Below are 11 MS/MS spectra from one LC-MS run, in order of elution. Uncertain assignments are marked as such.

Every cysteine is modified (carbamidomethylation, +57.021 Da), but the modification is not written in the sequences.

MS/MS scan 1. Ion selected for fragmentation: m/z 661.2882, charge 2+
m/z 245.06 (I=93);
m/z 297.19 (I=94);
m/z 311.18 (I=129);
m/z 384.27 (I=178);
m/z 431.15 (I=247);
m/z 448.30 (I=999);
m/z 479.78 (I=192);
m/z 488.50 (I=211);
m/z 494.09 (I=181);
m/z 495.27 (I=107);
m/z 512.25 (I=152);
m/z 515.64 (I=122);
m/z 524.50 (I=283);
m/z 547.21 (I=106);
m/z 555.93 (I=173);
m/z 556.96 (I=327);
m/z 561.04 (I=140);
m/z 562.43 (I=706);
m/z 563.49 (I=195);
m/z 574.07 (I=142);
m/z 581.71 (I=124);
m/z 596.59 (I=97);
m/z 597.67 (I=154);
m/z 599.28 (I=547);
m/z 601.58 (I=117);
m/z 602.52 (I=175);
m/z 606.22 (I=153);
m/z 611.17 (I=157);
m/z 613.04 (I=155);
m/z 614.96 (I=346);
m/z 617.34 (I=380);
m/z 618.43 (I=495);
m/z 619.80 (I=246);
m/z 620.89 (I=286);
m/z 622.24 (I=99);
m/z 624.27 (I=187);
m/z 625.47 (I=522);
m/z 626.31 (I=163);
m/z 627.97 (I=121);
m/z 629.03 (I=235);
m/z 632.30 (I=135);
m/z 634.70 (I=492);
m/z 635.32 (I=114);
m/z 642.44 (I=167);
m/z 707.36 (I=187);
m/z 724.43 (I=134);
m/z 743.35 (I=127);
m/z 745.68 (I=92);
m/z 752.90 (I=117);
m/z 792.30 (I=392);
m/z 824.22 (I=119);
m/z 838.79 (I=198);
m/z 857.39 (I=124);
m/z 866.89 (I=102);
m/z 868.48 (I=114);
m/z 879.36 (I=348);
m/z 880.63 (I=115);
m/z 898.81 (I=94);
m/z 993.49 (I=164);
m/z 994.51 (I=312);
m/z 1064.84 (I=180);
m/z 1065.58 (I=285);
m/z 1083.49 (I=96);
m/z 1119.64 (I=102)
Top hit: no reliable match
Precursor neutral mass: 1320.562 Da

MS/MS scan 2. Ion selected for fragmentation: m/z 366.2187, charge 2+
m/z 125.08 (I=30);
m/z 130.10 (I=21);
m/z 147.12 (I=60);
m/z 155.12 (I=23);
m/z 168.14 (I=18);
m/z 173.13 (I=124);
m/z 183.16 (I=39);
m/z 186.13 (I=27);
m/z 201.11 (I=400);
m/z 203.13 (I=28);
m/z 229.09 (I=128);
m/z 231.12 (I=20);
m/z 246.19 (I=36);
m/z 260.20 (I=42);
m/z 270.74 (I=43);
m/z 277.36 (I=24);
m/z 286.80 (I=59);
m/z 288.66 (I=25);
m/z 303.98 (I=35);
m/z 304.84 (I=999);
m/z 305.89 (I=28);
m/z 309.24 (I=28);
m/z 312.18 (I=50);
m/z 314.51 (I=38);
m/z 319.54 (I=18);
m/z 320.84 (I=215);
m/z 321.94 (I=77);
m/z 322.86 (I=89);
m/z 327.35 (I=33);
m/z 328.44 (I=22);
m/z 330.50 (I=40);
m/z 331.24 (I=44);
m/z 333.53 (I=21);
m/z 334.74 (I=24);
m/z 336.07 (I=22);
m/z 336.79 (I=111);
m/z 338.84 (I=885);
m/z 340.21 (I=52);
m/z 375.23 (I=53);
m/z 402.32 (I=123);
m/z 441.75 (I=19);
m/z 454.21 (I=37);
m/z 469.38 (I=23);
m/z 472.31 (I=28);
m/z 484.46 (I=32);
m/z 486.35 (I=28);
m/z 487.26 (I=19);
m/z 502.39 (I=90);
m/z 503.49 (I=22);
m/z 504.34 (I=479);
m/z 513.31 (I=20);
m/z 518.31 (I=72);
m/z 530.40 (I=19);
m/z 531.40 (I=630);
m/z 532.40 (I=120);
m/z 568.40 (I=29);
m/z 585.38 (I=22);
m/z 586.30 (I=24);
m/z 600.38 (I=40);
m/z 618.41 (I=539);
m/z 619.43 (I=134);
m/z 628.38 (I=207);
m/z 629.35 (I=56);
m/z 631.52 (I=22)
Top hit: LSEAAIK (prob. 0.90)
Precursor mass error: +0.5 ppm | Cleavages seen: 6 of 6 | Organism: Mesomycoplasma hyopneumoniae | Precursor neutral mass: 730.423 Da
Fragment annotation:
- 531.40: y5
- 618.41: y6
- 201.11: b2
- 619.43: y6 isotope
- 173.13: a2
- 402.32: y4
- 532.40: y5 isotope
- 147.12: y1
- 312.18: b3-H2O
- 331.24: y3
- 260.20: y2
- 600.38: y6-H2O
- 183.16: b2-H2O
- 454.21: b5-H2O
- 472.31: b5
- 585.38: b6
- 130.10: y1-NH3
- 513.31: y5-H2O

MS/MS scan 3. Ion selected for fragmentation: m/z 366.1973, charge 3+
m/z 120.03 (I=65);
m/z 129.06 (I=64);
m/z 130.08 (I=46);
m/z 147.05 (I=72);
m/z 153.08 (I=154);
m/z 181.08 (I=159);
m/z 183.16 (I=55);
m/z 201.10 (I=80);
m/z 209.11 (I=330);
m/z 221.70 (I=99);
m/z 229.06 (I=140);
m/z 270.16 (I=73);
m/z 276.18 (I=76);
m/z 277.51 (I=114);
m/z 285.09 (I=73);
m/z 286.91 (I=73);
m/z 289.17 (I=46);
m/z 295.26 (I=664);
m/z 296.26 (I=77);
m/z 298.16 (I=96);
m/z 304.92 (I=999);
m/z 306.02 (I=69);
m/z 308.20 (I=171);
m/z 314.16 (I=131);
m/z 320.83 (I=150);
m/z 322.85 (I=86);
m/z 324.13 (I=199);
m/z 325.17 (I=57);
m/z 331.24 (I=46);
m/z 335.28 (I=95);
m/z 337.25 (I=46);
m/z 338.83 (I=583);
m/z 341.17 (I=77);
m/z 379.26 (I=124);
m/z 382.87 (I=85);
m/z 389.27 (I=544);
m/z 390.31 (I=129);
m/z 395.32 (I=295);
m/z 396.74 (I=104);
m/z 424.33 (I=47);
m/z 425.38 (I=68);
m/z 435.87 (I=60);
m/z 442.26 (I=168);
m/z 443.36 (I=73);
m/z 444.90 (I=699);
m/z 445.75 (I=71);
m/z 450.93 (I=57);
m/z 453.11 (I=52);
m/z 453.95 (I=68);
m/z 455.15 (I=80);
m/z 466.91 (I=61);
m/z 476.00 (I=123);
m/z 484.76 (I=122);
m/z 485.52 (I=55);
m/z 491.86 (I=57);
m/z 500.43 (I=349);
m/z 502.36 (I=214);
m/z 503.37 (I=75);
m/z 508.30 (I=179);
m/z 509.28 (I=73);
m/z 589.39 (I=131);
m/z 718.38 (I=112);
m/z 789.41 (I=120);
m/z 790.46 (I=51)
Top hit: unknown
Precursor neutral mass: 1095.570 Da

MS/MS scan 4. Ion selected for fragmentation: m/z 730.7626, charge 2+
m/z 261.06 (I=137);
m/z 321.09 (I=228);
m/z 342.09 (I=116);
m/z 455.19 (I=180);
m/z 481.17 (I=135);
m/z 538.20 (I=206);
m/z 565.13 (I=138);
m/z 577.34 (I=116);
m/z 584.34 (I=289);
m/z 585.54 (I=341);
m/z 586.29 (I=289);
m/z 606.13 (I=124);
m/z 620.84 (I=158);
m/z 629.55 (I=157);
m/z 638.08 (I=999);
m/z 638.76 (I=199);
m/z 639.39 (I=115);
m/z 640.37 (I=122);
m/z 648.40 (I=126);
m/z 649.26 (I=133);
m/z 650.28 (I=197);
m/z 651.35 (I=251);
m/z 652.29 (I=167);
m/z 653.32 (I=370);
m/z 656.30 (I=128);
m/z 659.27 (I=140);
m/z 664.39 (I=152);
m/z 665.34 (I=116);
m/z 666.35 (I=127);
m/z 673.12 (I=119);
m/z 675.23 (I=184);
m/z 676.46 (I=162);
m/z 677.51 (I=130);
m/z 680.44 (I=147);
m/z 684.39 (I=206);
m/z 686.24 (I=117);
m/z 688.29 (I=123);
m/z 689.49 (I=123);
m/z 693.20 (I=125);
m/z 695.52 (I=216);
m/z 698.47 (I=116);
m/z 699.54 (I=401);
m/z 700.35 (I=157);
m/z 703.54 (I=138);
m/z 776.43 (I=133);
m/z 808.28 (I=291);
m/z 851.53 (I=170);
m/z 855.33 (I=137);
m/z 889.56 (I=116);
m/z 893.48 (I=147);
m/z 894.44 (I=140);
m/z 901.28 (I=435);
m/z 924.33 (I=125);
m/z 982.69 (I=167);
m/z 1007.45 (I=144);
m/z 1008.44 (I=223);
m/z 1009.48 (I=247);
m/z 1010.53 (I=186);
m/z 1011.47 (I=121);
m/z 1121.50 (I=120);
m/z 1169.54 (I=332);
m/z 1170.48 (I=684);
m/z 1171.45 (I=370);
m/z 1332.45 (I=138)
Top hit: unassigned
Precursor neutral mass: 1459.511 Da

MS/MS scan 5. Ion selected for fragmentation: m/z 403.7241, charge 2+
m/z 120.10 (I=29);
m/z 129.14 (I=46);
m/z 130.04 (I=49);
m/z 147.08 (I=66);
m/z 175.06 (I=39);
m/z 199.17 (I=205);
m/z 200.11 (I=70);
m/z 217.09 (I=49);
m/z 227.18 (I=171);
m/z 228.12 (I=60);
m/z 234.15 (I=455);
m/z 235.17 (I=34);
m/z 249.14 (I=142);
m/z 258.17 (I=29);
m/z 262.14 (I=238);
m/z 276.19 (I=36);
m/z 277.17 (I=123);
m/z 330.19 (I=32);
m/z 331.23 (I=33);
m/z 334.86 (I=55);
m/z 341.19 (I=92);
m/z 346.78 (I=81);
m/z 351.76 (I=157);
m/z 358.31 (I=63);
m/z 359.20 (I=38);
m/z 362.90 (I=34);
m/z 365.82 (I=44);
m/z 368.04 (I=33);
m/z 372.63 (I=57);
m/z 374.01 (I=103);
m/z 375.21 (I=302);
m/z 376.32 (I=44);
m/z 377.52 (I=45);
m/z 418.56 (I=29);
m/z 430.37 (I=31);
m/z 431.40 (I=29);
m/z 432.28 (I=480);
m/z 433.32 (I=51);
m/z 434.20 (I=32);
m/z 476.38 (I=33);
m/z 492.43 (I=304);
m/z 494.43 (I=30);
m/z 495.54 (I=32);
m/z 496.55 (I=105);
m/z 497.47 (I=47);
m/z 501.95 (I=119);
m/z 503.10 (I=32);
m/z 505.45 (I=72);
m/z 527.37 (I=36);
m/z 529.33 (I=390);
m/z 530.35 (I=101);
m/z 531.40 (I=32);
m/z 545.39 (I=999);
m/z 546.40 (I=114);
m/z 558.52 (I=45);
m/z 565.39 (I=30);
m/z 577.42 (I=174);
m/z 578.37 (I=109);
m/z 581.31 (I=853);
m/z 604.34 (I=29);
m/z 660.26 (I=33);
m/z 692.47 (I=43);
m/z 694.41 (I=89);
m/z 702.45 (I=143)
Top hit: NFLGVEK (prob. 0.80)
Precursor neutral mass: 805.434 Da
Fragment annotation:
- 545.39: y5
- 432.28: y4
- 234.15: a2
- 375.21: y3 or b3
- 262.14: b2
- 546.40: y5 isotope
- 346.78: y6++
- 147.08: y1
- 433.32: y4 isotope
- 129.14: y1-H2O
- 692.47: y6
- 527.37: y5-H2O
- 276.19: y2
- 120.10: immonium F
- 258.17: y2-H2O

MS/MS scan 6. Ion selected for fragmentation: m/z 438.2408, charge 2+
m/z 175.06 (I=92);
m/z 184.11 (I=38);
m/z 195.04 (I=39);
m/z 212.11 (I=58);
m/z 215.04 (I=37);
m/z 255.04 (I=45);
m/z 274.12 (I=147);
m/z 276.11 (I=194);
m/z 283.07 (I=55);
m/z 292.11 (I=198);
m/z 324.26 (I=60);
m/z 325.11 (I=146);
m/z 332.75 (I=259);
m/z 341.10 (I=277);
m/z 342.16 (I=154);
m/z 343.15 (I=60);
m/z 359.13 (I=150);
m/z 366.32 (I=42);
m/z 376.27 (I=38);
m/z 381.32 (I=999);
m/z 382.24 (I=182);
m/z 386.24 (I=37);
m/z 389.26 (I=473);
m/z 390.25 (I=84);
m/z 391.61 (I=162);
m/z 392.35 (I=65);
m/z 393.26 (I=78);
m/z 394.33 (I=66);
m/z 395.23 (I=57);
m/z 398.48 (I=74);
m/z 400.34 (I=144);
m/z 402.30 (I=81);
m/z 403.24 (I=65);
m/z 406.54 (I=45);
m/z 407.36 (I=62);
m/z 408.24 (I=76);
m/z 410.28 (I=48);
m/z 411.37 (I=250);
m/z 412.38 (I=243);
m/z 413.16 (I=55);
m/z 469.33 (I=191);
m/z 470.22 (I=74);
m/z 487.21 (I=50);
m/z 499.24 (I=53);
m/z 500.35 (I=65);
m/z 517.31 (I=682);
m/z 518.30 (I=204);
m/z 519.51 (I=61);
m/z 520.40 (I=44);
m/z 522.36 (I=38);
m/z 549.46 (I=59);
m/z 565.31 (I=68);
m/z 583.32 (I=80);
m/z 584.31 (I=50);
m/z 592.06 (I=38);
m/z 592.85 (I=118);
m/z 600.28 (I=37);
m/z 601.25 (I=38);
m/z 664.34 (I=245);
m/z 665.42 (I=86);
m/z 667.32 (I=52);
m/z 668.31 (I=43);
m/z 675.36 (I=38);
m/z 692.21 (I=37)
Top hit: NPFQLTR (prob. 0.95)
Precursor mass error: +1.1 ppm | Cleavages seen: 6 of 6 | Organism: Mesomycoplasma hyopneumoniae | Precursor neutral mass: 874.467 Da
Fragment annotation:
- 381.32: y6++
- 517.31: y4
- 389.26: y3
- 341.10: b3-H2O
- 332.75: y5++
- 664.34: y5
- 518.30: y4 isotope
- 276.11: y2
- 359.13: b3
- 175.06: y1
- 665.42: y5 isotope
- 390.25: y3 isotope
- 583.32: b5-NH3
- 212.11: b2
- 499.24: y4-H2O
- 487.21: b4
- 195.04: b2-NH3
- 184.11: a2
- 600.28: b5

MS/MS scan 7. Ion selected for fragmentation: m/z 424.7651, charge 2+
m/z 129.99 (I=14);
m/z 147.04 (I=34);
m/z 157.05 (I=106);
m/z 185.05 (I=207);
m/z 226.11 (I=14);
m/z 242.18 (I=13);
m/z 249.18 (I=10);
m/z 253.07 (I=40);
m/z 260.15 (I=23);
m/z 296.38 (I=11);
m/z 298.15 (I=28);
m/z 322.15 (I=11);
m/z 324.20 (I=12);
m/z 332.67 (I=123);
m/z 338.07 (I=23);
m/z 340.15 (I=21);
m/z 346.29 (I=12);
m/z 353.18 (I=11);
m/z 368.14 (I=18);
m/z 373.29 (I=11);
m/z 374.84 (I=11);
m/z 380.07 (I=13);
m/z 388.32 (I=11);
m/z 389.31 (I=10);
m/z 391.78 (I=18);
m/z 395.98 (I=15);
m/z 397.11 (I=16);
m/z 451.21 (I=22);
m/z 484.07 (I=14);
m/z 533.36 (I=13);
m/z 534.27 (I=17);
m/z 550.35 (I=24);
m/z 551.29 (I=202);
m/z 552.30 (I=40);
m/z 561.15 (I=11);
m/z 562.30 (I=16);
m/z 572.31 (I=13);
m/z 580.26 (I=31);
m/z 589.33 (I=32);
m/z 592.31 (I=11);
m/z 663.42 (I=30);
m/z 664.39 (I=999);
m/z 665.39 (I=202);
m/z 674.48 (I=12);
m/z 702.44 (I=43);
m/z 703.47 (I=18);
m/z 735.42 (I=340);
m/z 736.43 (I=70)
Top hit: IAIQYLK (prob. 0.90)
Precursor mass error: -1.3 ppm | Cleavages seen: 5 of 6 | Organism: Mesomycoplasma hyopneumoniae | Precursor neutral mass: 847.516 Da
Fragment annotation:
- 664.39: y5
- 735.42: y6
- 185.05: b2
- 551.29: y4
- 665.39: y5 isotope
- 332.67: y5++
- 157.05: a2
- 736.43: y6 isotope
- 702.44: b6
- 552.30: y4 isotope
- 147.04: y1
- 589.33: b5
- 298.15: b3
- 260.15: y2
- 703.47: b6 isotope

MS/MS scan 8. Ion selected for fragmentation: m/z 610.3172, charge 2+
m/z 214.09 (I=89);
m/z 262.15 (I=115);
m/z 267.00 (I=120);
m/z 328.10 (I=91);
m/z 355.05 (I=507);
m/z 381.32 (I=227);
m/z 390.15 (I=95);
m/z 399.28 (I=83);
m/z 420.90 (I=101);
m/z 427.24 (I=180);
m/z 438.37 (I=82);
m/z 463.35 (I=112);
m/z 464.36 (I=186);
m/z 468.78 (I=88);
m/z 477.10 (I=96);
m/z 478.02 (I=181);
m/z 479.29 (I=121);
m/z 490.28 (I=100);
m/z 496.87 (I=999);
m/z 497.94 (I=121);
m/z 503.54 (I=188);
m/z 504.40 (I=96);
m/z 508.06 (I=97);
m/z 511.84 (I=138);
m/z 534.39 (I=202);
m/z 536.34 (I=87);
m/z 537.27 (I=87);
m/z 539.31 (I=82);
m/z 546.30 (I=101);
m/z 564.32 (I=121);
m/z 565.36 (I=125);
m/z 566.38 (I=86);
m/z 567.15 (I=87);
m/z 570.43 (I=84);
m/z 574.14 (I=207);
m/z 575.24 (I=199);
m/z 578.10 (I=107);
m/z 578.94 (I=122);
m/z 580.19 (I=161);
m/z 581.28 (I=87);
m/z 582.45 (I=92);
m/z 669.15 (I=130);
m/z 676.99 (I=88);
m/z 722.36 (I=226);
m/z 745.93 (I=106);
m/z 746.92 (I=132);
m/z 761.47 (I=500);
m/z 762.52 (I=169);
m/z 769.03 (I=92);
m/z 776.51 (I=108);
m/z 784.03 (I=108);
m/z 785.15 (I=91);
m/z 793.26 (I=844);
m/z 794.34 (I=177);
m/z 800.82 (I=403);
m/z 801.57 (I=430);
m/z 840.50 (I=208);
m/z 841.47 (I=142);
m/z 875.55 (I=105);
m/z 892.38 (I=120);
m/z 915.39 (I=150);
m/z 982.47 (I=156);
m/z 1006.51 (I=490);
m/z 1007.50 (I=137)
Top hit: NVNVAANFWGK (prob. 0.65)
Precursor neutral mass: 1218.620 Da
Fragment annotation:
- 793.26: y7
- 1006.51: y9
- 722.36: y6
- 427.24: b4
- 794.34: y7 isotope
- 1007.50: y9 isotope
- 892.38: y8
- 390.15: y3
- 328.10: b3
- 214.09: b2
- 537.27: y4
- 399.28: a4

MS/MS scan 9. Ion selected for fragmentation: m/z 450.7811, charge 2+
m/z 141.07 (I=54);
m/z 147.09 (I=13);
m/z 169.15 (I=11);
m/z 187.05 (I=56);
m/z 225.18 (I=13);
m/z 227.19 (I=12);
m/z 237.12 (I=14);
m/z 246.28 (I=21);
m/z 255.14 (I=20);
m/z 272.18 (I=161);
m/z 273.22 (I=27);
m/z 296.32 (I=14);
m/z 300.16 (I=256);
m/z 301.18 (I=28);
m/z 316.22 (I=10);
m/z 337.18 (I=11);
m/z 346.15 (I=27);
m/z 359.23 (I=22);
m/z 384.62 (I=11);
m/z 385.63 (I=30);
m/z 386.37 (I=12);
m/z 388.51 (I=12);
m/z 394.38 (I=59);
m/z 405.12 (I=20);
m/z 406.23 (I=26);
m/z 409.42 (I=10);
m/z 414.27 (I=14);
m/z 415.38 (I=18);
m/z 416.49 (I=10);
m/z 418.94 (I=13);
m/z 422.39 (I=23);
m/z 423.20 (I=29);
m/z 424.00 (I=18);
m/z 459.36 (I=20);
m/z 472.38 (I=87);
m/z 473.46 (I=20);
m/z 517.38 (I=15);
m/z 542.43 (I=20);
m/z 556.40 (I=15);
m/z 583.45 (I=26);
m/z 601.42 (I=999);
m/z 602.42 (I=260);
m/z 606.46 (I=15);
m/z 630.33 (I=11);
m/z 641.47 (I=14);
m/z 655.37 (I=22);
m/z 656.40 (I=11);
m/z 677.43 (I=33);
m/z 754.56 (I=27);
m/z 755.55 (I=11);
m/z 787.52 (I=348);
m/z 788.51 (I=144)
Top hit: IWEILVK (prob. 0.95)
Precursor mass error: -0.4 ppm | Cleavages seen: 6 of 6 | Organism: Mesomycoplasma hyopneumoniae | Precursor neutral mass: 899.548 Da
Fragment annotation:
- 601.42: y5
- 787.52: y6
- 602.42: y5 isotope
- 300.16: b2
- 272.18: a2
- 788.51: y6 isotope
- 472.38: y4
- 394.38: y6++
- 754.56: b6
- 583.45: y5-H2O
- 359.23: y3
- 655.37: b5
- 246.28: y2
- 473.46: y4 isotope
- 755.55: b6 isotope
- 656.40: b5 isotope

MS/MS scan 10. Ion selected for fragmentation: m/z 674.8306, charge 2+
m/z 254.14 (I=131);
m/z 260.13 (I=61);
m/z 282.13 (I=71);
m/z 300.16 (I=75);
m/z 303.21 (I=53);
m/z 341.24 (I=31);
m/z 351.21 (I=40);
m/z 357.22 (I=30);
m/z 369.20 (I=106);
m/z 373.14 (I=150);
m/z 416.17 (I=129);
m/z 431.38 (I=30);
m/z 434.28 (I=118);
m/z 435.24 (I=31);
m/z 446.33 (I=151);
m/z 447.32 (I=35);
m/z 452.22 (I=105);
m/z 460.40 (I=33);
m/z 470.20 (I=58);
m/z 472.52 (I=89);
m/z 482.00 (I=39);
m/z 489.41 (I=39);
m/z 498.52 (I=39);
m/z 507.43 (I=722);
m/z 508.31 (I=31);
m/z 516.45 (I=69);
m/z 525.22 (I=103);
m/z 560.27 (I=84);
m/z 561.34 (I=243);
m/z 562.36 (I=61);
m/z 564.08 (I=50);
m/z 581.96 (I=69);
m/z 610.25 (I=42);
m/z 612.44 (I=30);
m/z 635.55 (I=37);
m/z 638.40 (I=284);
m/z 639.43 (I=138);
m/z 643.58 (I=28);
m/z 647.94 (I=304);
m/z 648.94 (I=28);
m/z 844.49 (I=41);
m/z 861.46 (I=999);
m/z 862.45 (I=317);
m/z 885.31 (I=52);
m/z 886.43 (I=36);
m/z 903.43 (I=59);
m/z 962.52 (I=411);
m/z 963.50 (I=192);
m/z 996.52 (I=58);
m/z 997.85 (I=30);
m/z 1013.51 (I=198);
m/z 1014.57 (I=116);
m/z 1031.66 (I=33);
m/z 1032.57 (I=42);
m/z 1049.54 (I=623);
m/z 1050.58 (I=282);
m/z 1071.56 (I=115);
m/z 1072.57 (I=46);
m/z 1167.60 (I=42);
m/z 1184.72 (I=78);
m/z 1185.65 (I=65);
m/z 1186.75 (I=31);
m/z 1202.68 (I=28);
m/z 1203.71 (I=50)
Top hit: EGISTWNDWIK (prob. 0.99)
Precursor mass error: +0.5 ppm | Cleavages seen: 7 of 10 | Organism: Mesomycoplasma hyopneumoniae | Precursor neutral mass: 1347.647 Da
Fragment annotation:
- 861.46: y6
- 1049.54: y8
- 962.52: y7
- 862.45: y6 isotope
- 1050.58: y8 isotope
- 561.34: y4
- 963.50: y7 isotope
- 446.33: y3
- 1071.56: b9-H2O
- 369.20: b4-H2O
- 525.22: y8++
- 300.16: b3
- 282.13: b3-H2O
- 581.96: y9++
- 260.13: y2
- 562.36: y4 isotope
- 903.43: b8
- 470.20: b5-H2O
- 885.31: b8-H2O
- 1032.57: y8-NH3
- 844.49: y6-NH3
- 447.32: y3 isotope
- 431.38: y6++

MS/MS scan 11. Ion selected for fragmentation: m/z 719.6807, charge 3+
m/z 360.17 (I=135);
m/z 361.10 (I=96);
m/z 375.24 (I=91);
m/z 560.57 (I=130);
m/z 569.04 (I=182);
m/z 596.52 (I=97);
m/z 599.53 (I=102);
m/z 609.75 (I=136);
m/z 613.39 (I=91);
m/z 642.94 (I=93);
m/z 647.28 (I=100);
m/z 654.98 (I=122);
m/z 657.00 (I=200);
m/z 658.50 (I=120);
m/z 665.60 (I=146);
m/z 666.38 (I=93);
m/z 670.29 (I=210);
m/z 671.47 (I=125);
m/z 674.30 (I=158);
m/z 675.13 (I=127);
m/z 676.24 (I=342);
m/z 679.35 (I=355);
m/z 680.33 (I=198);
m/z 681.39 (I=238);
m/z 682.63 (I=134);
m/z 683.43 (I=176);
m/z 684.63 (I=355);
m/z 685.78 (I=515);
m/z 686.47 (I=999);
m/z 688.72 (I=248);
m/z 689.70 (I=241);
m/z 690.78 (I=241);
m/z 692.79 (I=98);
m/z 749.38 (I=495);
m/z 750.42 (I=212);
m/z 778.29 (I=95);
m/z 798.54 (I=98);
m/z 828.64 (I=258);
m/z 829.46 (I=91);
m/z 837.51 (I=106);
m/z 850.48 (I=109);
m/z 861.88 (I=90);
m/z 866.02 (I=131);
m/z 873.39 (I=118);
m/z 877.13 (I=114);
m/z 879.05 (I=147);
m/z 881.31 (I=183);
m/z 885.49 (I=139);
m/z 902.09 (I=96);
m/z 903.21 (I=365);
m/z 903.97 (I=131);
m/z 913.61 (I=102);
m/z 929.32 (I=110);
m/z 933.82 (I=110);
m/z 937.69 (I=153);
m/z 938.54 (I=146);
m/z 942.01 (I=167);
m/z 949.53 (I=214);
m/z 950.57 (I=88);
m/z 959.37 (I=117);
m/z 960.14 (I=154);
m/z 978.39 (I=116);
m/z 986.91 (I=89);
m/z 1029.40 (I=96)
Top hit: no confident match
Precursor neutral mass: 2156.020 Da

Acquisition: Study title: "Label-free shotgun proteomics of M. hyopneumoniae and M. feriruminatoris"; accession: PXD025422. Organisms in this study: Mesomycoplasma hyopneumoniae 232 and Mycoplasma feriruminatoris. Protease: trypsin. Spectra from LTQ Orbitrap Velos, fragmentation method CID. Low-resolution MS/MS; allow 0.5 m/z on fragment masses.